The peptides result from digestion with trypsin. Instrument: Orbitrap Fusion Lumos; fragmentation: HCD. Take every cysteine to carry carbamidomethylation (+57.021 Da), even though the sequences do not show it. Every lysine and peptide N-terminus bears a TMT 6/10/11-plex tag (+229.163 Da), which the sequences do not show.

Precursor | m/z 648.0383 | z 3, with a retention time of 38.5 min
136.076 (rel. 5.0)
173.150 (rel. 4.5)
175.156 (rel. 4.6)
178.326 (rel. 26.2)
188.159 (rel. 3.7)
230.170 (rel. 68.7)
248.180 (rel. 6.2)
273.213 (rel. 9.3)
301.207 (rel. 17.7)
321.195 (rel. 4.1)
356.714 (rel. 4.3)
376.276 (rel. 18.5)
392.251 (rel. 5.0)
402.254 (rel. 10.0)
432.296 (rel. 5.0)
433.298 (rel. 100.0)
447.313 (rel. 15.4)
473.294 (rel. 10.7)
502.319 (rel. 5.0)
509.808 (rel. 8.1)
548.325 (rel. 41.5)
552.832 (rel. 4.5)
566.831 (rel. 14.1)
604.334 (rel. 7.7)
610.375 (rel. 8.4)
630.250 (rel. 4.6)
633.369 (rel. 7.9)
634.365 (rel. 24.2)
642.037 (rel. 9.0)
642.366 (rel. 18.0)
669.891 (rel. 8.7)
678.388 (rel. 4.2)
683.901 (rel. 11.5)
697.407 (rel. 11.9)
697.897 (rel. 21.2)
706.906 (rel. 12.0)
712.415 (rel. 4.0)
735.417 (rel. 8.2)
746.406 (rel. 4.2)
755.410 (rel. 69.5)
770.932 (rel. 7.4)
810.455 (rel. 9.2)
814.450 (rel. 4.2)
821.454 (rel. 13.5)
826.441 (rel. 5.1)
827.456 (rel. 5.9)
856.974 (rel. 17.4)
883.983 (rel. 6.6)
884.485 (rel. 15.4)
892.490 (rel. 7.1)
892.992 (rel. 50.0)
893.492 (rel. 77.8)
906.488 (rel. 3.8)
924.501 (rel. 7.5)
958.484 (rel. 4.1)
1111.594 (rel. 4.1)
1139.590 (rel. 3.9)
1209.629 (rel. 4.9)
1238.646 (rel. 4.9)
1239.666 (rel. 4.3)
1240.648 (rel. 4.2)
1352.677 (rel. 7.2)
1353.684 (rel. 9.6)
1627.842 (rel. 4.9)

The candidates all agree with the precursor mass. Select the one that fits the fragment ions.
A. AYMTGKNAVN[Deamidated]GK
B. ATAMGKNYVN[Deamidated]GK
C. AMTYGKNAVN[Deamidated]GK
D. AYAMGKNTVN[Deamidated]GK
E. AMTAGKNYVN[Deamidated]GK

Candidate B: ATAMGKNYVN[Deamidated]GK. b and y ions matched in the spectrum: 7 for A, 17 for B, 7 for C, 8 for D and 13 for E.

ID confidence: 99%
Peak assignments:
ion	m/z
Imm-Y	136.08
tag ion	230.17
a_1+	273.21
b_1+	301.21
y_1+	376.28
b_2+	402.25
y_2+	433.30
b_3+	473.29
b_6++	509.81
y_3+	548.33
b_7++	566.83
b_4+	604.33
parent-H2O+++	642.04
parent-NH3+++	642.37
y_8++	669.89
b_9++	697.90
y_9++	735.42
b_10-H2O++	746.41
b_10++	755.41
y_10++	770.93
y_5+	810.46
y_11++	821.45
y_6+	924.50